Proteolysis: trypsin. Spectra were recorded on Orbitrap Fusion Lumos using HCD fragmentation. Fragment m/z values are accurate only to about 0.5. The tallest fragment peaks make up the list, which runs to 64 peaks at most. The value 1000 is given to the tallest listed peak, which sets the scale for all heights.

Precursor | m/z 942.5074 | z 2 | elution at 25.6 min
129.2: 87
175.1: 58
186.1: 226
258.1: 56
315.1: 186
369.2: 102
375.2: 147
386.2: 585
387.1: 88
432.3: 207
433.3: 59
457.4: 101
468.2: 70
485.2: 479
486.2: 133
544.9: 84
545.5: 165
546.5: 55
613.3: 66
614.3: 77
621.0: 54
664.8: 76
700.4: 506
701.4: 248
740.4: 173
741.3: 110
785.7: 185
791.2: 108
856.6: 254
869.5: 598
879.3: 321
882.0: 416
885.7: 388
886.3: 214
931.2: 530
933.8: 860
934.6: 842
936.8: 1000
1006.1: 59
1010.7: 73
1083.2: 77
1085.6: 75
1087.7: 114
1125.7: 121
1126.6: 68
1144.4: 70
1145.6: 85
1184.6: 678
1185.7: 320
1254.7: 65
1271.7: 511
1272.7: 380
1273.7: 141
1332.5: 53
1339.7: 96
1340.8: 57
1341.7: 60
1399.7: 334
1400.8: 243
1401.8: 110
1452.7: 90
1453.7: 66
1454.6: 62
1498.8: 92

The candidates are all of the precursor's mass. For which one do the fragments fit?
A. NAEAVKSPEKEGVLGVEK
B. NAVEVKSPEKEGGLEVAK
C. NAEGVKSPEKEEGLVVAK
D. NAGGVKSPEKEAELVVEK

Pick A, NAEAVKSPEKEGVLGVEK.

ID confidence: high, 99%
Annotation:
- 933.8: parent-H2O++
- 1184.6: y11
- 869.5: b17++
- 386.2: b4
- 1271.7: y12
- 700.4: b7
- 485.2: b5
- 885.7: y17++
- 1272.7: y12 iso1
- 1399.7: y13
- 1185.7: y11 iso1
- 701.4: y7
- 1400.8: y13 iso1
- 186.1: b2
- 432.3: y4
- 315.1: b3
- 785.7: y15++
- 545.5: y5
- 375.2: y3
- 486.2: b5 iso1
- 1087.7: y10
- 369.2: b4-NH3
- 457.4: a5
- 1339.7: b13
- 1498.8: y14
- 1452.7: b14
- 387.1: b4 iso1
- 468.2: b5-NH3
- 613.3: b6
- 1453.7: b14 iso1
- 1254.7: y12-NH3
- 433.3: y4 iso1
- 1340.8: b13 iso1
- 258.1: y2-H2O
- 546.5: y5 iso1
- 621.0: b12++